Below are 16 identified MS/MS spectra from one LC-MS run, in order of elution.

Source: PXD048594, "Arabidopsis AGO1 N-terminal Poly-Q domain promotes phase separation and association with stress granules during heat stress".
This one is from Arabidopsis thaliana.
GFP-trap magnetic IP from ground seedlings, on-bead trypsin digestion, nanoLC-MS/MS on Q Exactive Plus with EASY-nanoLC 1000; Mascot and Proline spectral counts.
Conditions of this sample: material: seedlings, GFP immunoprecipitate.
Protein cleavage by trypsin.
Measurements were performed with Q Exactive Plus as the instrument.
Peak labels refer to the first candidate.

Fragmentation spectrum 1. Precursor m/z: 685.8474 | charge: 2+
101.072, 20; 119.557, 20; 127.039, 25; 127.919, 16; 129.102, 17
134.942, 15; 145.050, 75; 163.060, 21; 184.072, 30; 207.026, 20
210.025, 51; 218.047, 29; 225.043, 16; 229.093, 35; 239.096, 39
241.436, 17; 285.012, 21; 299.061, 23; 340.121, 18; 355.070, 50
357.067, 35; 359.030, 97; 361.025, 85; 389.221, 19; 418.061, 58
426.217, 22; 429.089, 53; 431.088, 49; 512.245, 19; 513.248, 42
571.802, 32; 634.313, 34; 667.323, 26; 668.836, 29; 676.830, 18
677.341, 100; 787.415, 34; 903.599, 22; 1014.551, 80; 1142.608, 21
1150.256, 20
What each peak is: 101.072 -> imm(Q), 129.102 -> y1-H2O, 229.093 -> b2, 340.121 -> b3-NH3, 389.221 -> y4, 571.802 -> y12²⁺, 676.830 -> parent-H2O²⁺, 677.341 -> parent-NH3²⁺, 787.415 -> y8, 1014.551 -> y11, 1142.608 -> y12
Match: NNQGGIGRGQGGQK (confidence 90%)
Share of listed intensity explained: 27%
Measured neutral mass: 1369.680 Da

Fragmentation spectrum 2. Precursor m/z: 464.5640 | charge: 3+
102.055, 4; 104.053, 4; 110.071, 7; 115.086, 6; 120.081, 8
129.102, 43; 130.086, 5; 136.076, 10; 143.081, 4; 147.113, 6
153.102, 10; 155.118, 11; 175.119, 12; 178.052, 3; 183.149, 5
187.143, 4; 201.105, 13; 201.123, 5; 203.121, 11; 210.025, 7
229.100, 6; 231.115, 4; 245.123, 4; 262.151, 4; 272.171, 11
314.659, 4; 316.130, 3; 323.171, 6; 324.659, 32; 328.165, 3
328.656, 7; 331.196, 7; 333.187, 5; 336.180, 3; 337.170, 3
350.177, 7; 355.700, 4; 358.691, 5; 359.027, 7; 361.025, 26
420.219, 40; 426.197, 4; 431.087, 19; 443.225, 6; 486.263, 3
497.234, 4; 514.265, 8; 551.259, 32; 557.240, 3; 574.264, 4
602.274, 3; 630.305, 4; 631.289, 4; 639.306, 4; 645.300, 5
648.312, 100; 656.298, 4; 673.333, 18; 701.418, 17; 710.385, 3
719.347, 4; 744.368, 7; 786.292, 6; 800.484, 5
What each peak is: 102.055 -> imm(E), 104.053 -> imm(M), 115.086 -> internal AA-CO, 143.081 -> internal AA, 175.119 -> y1, 201.105 -> internal PM-CO, 203.121 -> a2, 229.100 -> internal PM, 231.115 -> b2, 245.123 -> y2-NH3, 262.151 -> y2, 316.130 -> internal PMS, 324.659 -> y6²⁺, 328.165 -> b6-H2O²⁺, 328.656 -> b6-NH3²⁺, 333.187 -> y3, 337.170 -> b6²⁺, 420.219 -> y4, 443.225 -> internal KENA, 551.259 -> y5, 630.305 -> y6-H2O, 631.289 -> y6-NH3, 648.312 -> y6, 673.333 -> b6, 719.347 -> y7, 744.368 -> b7
Match: VMKENAAPMSASR (confidence 99%)
Share of listed intensity explained: 53%
Measured neutral mass: 1390.670 Da

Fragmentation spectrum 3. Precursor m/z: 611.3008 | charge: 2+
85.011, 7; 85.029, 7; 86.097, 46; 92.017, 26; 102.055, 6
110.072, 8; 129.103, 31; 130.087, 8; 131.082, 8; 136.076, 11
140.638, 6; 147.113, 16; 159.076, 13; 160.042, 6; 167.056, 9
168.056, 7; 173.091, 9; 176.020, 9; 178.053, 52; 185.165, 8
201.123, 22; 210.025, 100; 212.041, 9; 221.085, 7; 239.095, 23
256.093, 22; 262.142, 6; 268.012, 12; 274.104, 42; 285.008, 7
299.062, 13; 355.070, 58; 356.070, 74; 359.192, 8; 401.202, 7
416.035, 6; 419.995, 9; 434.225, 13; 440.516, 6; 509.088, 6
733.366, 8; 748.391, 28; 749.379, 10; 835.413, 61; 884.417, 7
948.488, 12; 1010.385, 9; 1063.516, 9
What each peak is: 86.097 -> imm(L/I), 102.055 -> imm(E), 129.103 -> y1-H2O, 130.087 -> y1-NH3, 131.082 -> a2, 147.113 -> y1, 159.076 -> b2, 256.093 -> b3-H2O, 274.104 -> b3, 359.192 -> internal SISA, 401.202 -> internal ISAE, 434.225 -> y4, 748.391 -> y8, 835.413 -> y9, 948.488 -> y10, 1063.516 -> y11
Match: ASDLSGGSISAEK (confidence 99%)
Share of listed intensity explained: 37%
Species: Arabidopsis thaliana
Measured neutral mass: 1220.587 Da

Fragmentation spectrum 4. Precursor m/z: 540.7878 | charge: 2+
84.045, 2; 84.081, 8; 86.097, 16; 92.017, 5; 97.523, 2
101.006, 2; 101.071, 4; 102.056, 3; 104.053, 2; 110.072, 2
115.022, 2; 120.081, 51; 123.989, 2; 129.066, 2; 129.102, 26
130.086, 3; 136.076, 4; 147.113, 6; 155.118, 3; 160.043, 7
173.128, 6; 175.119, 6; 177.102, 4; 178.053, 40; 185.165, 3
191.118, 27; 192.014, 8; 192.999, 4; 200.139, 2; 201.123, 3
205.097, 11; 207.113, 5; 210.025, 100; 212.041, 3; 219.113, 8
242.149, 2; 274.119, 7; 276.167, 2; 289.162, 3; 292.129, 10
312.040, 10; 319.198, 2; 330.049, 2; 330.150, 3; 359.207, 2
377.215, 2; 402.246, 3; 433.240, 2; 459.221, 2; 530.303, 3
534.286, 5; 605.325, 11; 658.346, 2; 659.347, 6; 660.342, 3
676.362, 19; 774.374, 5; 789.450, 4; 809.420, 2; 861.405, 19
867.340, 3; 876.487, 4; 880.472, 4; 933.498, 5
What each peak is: 84.081 -> imm(K-NH3), 86.097 -> imm(L/I), 120.081 -> imm(F), 129.102 -> y1-H2O, 130.086 -> y1-NH3, 147.113 -> y1, 177.102 -> a2, 200.139 -> y2-H2O, 201.123 -> y2-NH3, 205.097 -> b2, 274.119 -> b3-H2O, 292.129 -> b3, 319.198 -> y3, 433.240 -> y4, 534.286 -> y5, 605.325 -> y6, 658.346 -> y7-H2O, 676.362 -> y7, 789.450 -> y8, 876.487 -> y9, 933.498 -> y10
Match: FGSLAATNTAK (confidence 99%)
Share of listed intensity explained: 38%
Measured neutral mass: 1079.561 Da
Probably co-isolated: AFSDEQINR (2+), giving 175.119 -> y1, 219.113 -> b2, 289.162 -> y2, 402.246 -> y3, 530.303 -> y4, 659.347 -> y5, 774.374 -> y6, 861.405 -> y7

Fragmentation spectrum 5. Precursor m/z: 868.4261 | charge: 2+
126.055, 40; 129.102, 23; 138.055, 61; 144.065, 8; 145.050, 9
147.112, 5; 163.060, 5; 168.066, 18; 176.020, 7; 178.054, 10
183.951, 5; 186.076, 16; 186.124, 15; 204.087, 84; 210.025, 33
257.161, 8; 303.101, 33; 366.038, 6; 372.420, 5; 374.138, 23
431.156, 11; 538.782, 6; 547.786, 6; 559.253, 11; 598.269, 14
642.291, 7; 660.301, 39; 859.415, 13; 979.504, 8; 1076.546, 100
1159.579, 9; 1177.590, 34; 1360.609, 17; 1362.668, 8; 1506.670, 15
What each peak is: 129.102 -> y1-H2O, 147.112 -> y1, 186.124 -> internal GK, 257.161 -> internal AGK, 303.101 -> b2, 374.138 -> b3, 431.156 -> b4, 538.782 -> y10²⁺, 559.253 -> b5, 642.291 -> b6-H2O, 660.301 -> b6, 859.415 -> parent-H2O²⁺, 1076.546 -> y10, 1159.579 -> y11-H2O, 1177.590 -> y11
Match: [Acetyl]-MEAGKTPPTTTTTTEK (confidence 90%)
Share of listed intensity explained: 47%
Species: Arabidopsis thaliana
Measured neutral mass: 1734.838 Da

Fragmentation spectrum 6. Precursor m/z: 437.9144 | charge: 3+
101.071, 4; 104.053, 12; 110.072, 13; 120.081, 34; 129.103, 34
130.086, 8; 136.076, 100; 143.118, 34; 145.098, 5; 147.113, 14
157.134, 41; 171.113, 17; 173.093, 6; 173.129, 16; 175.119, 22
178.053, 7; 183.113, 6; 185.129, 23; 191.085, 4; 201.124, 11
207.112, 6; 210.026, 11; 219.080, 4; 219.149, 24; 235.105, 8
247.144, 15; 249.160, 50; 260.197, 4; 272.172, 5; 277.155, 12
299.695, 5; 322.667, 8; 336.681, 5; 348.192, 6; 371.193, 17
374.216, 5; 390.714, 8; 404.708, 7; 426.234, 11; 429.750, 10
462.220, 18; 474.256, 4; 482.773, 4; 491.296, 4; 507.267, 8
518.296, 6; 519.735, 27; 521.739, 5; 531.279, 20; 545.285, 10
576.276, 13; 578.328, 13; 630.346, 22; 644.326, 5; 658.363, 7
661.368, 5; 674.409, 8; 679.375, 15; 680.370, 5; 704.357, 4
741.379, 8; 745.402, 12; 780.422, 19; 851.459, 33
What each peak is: 136.076 -> imm(Y), 175.119 -> y1, 249.160 -> a2, 277.155 -> b2, 348.192 -> b3, 390.714 -> y7²⁺, 426.234 -> y8²⁺, 482.773 -> y9²⁺, 491.296 -> y4, 518.296 -> y10²⁺, 578.328 -> y5, 661.368 -> y6-H2O, 679.375 -> y6, 780.422 -> y7, 851.459 -> y8
Match: LYAIATTSTSKR (confidence 99%)
Share of listed intensity explained: 34%
Measured neutral mass: 1310.721 Da

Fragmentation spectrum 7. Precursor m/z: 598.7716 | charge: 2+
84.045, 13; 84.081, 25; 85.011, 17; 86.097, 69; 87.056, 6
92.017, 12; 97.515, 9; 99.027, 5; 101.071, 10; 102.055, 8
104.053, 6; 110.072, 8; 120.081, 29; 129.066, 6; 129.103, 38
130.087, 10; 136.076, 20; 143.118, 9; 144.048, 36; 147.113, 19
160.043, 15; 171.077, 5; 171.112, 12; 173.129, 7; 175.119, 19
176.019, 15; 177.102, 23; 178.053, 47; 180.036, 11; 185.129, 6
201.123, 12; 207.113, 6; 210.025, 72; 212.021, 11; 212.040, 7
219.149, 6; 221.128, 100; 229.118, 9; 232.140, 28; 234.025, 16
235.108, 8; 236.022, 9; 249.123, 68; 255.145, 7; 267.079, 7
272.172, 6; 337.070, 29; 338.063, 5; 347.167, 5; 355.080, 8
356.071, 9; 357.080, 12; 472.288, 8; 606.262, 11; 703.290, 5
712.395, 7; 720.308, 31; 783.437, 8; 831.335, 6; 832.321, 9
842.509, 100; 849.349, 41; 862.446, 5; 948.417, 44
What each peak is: 84.045 -> imm(E-H2O), 87.056 -> imm(N), 102.055 -> imm(E), 104.053 -> imm(M), 120.081 -> imm(F), 175.119 -> y1, 221.128 -> a2, 232.140 -> y2, 249.123 -> b2, 347.167 -> y3, 606.262 -> y6, 720.308 -> y7, 831.335 -> y8-H2O, 832.321 -> y8-NH3, 849.349 -> y8, 948.417 -> y9
Match: TFVENGMADGR (confidence 99%)
Share of listed intensity explained: 34%
Measured neutral mass: 1195.529 Da

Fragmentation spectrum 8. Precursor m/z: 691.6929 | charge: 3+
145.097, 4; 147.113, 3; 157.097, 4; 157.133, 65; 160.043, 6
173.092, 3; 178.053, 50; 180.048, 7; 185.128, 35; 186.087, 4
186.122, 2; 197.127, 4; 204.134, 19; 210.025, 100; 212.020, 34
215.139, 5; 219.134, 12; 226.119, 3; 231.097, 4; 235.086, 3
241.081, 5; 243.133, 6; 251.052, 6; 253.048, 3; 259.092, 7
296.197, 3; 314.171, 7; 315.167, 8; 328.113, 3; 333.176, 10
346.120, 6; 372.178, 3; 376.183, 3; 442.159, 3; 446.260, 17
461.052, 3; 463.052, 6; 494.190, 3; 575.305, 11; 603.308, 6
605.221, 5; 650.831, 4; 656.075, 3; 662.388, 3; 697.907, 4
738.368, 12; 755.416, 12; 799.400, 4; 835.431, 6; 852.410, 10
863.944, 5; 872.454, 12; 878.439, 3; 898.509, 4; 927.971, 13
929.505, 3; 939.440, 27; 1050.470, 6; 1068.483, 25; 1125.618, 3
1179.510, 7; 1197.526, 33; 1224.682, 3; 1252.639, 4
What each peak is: 157.097 -> b2, 219.134 -> y2, 226.119 -> b3-H2O, 603.308 -> b7, 662.388 -> b14²⁺, 697.907 -> b15²⁺, 755.416 -> b16²⁺, 835.431 -> b17²⁺, 863.944 -> b18²⁺, 927.971 -> b19²⁺, 929.505 -> b10, 1125.618 -> b12, 1224.682 -> b13
Match: VGSSSGKPTKPVVVADC[Carbamidomethyl]GQLS (confidence 90%)
Share of listed intensity explained: 11%
Species: Arabidopsis thaliana
Measured neutral mass: 2072.057 Da
Probably co-isolated: ALEESNYELEGK (2+), giving 147.113 -> y1, 185.128 -> b2, 204.134 -> y2, 314.171 -> b3, 333.176 -> y3, 446.260 -> y4, 575.305 -> y5, 738.368 -> y6, 852.410 -> y7, 939.440 -> y8, 1068.483 -> y9, 1197.526 -> y10

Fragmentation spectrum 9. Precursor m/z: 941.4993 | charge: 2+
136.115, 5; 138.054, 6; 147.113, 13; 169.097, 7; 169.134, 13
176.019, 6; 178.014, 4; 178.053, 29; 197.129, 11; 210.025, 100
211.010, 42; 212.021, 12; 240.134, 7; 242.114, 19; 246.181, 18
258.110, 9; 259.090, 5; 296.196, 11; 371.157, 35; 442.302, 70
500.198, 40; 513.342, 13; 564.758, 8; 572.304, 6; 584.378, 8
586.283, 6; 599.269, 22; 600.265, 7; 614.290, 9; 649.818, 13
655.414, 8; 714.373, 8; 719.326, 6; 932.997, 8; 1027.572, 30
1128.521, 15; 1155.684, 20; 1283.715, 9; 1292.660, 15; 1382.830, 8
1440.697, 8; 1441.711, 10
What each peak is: 147.113 -> y1, 169.097 -> internal AP, 169.134 -> internal PV-CO, 197.129 -> internal PV, 240.134 -> internal AAP, 242.114 -> b2, 246.181 -> y2, 258.110 -> internal QE, 296.196 -> internal PVV, 371.157 -> b3, 442.302 -> y4, 500.198 -> b4, 513.342 -> y5, 564.758 -> b10²⁺, 584.378 -> y6, 599.269 -> b5, 614.290 -> b11²⁺, 649.818 -> b12²⁺, 655.414 -> y7, 932.997 -> parent-NH3²⁺, 1027.572 -> y11, 1128.521 -> b10, 1155.684 -> y12, 1283.715 -> y13, 1440.697 -> b14, 1441.711 -> b14 isotope
Match: [Acetyl]-AQEEVQKSADVAAAPVVK (confidence 99%)
Share of listed intensity explained: 62%
Measured neutral mass: 1880.984 Da

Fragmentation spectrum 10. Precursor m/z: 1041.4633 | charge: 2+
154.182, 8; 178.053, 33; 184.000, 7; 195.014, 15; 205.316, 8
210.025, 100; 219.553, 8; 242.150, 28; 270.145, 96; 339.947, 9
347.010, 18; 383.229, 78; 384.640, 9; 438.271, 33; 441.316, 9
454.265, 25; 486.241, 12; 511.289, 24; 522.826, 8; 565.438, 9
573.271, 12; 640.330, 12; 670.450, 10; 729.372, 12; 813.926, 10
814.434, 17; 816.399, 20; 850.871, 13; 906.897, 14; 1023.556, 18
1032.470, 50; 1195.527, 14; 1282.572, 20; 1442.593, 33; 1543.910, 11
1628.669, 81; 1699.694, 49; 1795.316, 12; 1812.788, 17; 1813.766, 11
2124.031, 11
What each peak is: 242.150 -> a3, 270.145 -> b3, 383.229 -> b4, 454.265 -> b5, 486.241 -> y4, 511.289 -> b6, 573.271 -> y5, 640.330 -> b7, 729.372 -> y7, 816.399 -> y8, 906.897 -> y17²⁺, 1032.470 -> y10, 1195.527 -> y11, 1282.572 -> y12, 1442.593 -> y13, 1628.669 -> y15, 1699.694 -> y16, 1812.788 -> y17
Match: [Acetyl]-AGVLAGEC[Carbamidomethyl]SYSESGVSSHSR (confidence 99%)
Share of listed intensity explained: 61%
Measured neutral mass: 2080.912 Da

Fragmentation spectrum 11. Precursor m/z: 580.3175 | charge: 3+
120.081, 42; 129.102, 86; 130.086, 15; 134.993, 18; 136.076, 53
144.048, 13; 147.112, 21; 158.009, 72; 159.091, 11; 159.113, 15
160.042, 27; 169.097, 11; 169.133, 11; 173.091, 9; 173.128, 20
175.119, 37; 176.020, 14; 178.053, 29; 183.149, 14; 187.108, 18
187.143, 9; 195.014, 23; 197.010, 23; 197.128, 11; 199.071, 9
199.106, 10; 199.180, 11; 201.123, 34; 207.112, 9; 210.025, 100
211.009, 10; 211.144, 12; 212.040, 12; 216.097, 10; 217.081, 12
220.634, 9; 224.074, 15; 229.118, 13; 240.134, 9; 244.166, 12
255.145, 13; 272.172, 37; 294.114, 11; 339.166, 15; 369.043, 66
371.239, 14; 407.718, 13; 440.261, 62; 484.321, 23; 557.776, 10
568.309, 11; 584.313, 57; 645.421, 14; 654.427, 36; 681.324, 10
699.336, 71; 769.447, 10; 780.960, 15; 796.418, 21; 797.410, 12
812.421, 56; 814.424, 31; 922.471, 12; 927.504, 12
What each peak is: 175.119 -> y1, 201.123 -> a2, 220.634 -> y4²⁺, 229.118 -> b2, 255.145 -> y2-NH3, 272.172 -> y2, 407.718 -> b7²⁺, 440.261 -> y4, 584.313 -> y6, 681.324 -> y7-H2O, 699.336 -> y7, 796.418 -> b7-H2O, 797.410 -> b7-NH3, 812.421 -> y8, 814.424 -> b7, 927.504 -> b8
Match: DLKLENTLLDGSPAPR (confidence 99%)
Share of listed intensity explained: 32%
Measured neutral mass: 1737.931 Da

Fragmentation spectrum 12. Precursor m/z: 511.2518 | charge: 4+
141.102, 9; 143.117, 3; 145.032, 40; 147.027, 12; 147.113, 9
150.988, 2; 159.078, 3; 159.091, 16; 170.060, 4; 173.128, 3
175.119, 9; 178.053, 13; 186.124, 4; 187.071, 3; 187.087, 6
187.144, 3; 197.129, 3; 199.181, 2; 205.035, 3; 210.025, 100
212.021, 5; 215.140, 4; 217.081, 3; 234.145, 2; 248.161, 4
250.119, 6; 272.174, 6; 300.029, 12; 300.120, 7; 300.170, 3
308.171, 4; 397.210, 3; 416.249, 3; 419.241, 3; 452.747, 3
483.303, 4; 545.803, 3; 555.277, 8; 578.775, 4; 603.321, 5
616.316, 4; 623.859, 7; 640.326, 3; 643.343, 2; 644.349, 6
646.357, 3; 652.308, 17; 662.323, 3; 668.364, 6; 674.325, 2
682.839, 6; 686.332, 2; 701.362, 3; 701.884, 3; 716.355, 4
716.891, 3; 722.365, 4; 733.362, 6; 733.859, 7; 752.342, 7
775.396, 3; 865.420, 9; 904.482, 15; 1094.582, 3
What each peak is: 159.091 -> imm(W), 175.119 -> y1, 272.174 -> a2, 300.170 -> b2, 452.747 -> y7²⁺, 674.325 -> y11-NH3²⁺, 682.839 -> y11²⁺, 733.362 -> y12²⁺, 733.859 -> y12²⁺ isotope, 904.482 -> y7
Match: IWNYTC[Carbamidomethyl]DGKPEVFKER (confidence 90%)
Share of listed intensity explained: 15%
Measured neutral mass: 2040.978 Da

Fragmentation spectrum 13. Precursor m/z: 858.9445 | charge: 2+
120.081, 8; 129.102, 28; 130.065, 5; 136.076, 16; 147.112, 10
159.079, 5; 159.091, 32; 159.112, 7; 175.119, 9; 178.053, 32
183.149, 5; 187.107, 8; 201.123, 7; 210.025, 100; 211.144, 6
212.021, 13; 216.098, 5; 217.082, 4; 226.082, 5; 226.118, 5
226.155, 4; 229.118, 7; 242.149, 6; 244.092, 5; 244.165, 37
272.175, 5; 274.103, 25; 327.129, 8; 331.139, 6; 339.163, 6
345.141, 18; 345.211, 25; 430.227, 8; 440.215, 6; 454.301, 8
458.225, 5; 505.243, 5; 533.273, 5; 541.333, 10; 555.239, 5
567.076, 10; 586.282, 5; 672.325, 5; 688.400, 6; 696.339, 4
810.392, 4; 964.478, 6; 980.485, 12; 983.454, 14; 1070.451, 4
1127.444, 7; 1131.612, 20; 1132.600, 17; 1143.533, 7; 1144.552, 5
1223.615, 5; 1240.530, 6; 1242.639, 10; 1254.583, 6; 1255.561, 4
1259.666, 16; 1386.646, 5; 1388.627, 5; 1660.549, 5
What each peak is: 120.081 -> imm(F), 129.102 -> y1-H2O, 147.112 -> y1, 226.155 -> y2-H2O, 244.092 -> internal GDA, 244.165 -> y2, 274.103 -> b3, 327.129 -> b4-H2O, 345.141 -> b4, 430.227 -> a5, 440.215 -> b5-H2O, 454.301 -> y4, 458.225 -> b5, 541.333 -> y5, 586.282 -> b6, 688.400 -> y6, 1131.612 -> y10, 1242.639 -> y11-NH3, 1259.666 -> y11
Match: TGDALQSQDIFSPIPK (confidence 99%)
Share of listed intensity explained: 34%
Measured neutral mass: 1715.874 Da

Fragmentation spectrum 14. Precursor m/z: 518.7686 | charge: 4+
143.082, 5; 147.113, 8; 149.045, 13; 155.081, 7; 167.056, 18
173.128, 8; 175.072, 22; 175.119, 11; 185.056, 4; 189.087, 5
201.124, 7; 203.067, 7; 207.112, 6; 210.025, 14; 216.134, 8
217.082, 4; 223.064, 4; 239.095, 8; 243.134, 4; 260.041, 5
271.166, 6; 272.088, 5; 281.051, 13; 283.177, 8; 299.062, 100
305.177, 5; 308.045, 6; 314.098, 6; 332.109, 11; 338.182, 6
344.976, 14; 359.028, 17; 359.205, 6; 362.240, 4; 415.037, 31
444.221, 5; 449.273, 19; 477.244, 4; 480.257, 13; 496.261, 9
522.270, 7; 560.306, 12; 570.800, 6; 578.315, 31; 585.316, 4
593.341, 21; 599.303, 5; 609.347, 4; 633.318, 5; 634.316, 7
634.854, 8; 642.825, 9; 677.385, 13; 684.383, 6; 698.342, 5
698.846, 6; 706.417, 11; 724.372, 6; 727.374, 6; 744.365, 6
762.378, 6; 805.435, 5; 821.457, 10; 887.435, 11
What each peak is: 147.113 -> y1, 175.072 -> a2, 185.056 -> b2-H2O, 203.067 -> b2, 216.134 -> y4-H2O²⁺, 272.088 -> b3-H2O, 338.182 -> internal SIH, 362.240 -> y3, 449.273 -> y4, 496.261 -> b9-H2O²⁺, 560.306 -> y5-H2O, 578.315 -> y5, 634.316 -> b11²⁺, 677.385 -> y6, 698.342 -> b12²⁺, 698.846 -> b12²⁺ isotope, 805.435 -> y7
Match: DSSIHVKELEEQVESSKK (confidence 90%)
Share of listed intensity explained: 25%
Measured neutral mass: 2071.045 Da

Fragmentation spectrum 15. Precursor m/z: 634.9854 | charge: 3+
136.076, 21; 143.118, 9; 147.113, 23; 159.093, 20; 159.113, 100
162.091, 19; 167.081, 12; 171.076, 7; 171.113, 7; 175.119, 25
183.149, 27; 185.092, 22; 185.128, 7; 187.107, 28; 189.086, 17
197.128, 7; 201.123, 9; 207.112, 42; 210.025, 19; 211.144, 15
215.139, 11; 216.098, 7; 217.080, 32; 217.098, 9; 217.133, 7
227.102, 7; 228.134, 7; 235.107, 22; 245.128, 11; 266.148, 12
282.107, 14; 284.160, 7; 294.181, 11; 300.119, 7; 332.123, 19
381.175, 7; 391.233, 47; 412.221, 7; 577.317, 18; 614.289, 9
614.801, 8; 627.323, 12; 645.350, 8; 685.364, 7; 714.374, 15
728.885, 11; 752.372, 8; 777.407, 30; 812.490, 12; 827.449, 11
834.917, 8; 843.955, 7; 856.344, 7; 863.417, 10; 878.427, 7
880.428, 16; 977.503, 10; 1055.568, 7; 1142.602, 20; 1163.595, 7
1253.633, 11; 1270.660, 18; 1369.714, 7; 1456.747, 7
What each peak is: 147.113 -> y1, 159.093 -> imm(W), 207.112 -> a2, 217.098 -> b2-H2O, 235.107 -> b2, 266.148 -> internal PSV-H2O, 282.107 -> internal SDP-H2O, 284.160 -> internal PSV, 294.181 -> y2, 300.119 -> internal SDP, 332.123 -> b3-H2O, 391.233 -> y3, 412.221 -> internal PSVQ, 577.317 -> y4, 627.323 -> y10-NH3²⁺, 685.364 -> y11²⁺, 714.374 -> y5, 728.885 -> y12²⁺, 777.407 -> y13²⁺, 827.449 -> y6, 834.917 -> y14²⁺, 878.427 -> y15²⁺, 1055.568 -> y8, 1142.602 -> y9, 1253.633 -> y10-NH3, 1270.660 -> y10, 1369.714 -> y11, 1456.747 -> y12
Match: FSDPSVQSDILHWPFK (confidence 99%)
Share of listed intensity explained: 45%
Measured neutral mass: 1901.934 Da

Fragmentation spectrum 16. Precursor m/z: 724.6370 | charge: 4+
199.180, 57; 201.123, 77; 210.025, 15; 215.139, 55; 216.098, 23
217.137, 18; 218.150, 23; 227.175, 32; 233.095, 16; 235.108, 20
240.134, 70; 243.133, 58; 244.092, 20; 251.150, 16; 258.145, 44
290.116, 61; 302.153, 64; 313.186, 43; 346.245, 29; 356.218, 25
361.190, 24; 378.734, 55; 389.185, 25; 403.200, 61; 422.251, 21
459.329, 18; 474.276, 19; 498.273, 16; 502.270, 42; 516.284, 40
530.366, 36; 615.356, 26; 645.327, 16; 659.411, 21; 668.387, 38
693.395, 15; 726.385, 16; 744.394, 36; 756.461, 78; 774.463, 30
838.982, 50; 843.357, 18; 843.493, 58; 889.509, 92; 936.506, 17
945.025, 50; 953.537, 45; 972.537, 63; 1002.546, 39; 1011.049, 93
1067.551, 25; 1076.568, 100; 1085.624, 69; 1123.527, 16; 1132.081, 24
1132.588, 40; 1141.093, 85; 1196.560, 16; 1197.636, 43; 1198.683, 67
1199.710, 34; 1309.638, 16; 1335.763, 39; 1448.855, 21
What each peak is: 199.180 -> internal LL-CO, 201.123 -> b2, 215.139 -> internal LE-CO, 216.098 -> internal DQ-CO, 218.150 -> y2, 227.175 -> internal LL, 240.134 -> b3-H2O, 243.133 -> internal LE, 244.092 -> internal DQ, 251.150 -> internal LH, 258.145 -> b3, 290.116 -> internal TGM, 302.153 -> internal GML, 346.245 -> y3, 356.218 -> internal LLE, 361.190 -> a4, 378.734 -> y7²⁺, 389.185 -> b4, 403.200 -> internal TGML, 422.251 -> y8²⁺, 459.329 -> y4, 474.276 -> a5, 502.270 -> b5, 530.366 -> y5, 615.356 -> b6, 659.411 -> y6, 668.387 -> y12²⁺, 726.385 -> b7-H2O, 744.394 -> b7, 756.461 -> y7, 774.463 -> y14²⁺, 838.982 -> y15²⁺, 843.493 -> y8, 889.509 -> y16²⁺, 945.025 -> y17-NH3²⁺, 953.537 -> y17²⁺, 972.537 -> y9, 1002.546 -> y18-NH3²⁺, 1011.049 -> y18²⁺, 1076.568 -> y19²⁺, 1085.624 -> y10, 1132.081 -> y20-H2O²⁺, 1132.588 -> y20-NH3²⁺, 1141.093 -> y20²⁺, 1197.636 -> y21²⁺, 1335.763 -> y12, 1448.855 -> y13
Match: VTGMLLEMDQTEVLHLLESPEALKAK (confidence 99%)
Share of listed intensity explained: 84%
Measured neutral mass: 2894.519 Da